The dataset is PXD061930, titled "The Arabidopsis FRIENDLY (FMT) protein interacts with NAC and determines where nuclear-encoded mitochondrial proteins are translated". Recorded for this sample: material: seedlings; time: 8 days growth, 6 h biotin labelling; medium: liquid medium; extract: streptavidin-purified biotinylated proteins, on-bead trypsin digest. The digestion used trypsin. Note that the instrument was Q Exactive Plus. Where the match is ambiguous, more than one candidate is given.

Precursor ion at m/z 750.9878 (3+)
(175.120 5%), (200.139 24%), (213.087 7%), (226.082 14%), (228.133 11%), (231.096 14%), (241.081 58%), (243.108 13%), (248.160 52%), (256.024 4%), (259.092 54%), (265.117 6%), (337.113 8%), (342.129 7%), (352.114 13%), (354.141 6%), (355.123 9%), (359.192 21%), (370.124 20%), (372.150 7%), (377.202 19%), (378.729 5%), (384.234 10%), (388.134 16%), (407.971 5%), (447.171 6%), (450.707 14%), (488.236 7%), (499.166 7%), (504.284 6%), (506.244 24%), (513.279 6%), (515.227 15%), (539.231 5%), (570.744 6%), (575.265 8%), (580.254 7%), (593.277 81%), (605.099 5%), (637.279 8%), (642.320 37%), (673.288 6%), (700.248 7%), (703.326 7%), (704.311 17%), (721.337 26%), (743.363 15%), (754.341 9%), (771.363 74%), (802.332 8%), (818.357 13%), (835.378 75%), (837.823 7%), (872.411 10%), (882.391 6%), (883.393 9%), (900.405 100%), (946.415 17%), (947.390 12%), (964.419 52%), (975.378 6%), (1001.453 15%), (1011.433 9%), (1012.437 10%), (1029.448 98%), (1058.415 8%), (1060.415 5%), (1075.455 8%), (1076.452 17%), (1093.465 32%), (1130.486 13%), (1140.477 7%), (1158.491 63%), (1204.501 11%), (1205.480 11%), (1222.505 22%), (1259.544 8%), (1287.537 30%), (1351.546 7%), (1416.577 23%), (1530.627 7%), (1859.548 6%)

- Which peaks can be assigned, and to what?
  a2	200.139
int(ET-H2O)	213.087
b2	228.133
int(ET)	231.096
int(EE-H2O)	241.081
int(NQ)	243.108
y2	248.160
int(EE)	259.092
int(ENQ-H2O)	354.141
y3-H2O	359.192
int(EEE-H2O)	370.124
int(ENQ)	372.150
y3	377.202
b3	384.234
int(EEE)	388.134
int(SEET)	447.171
b7 2+	450.707
y4-H2O	488.236
y4	506.244
b4	513.279
b8 2+	515.227
b9-H2O 2+	570.744
y5-H2O	575.265
y5	593.277
b5	642.320
y6-H2O	703.326
y6-NH3	704.311
y6	721.337
a6	743.363
b6-NH3	754.341
b6	771.363
y7-NH3	818.357
y7	835.378
a7	872.411
b7-H2O	882.391
b7	900.405
y8-H2O	946.415
y8-NH3	947.390
y8	964.419
a8	1001.453
b8-H2O	1011.433
b8-H2O M+1	1012.437
b8	1029.448
y9-H2O	1075.455
y9	1093.465
b9-H2O	1140.477
b9	1158.491
y10-H2O	1204.501
y10-NH3	1205.480
y10	1222.505
a10	1259.544
b10	1287.537
y11	1351.546
b11	1416.577
b12	1530.627

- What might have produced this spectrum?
  NLREEEEEEEENQSEETK (0.99)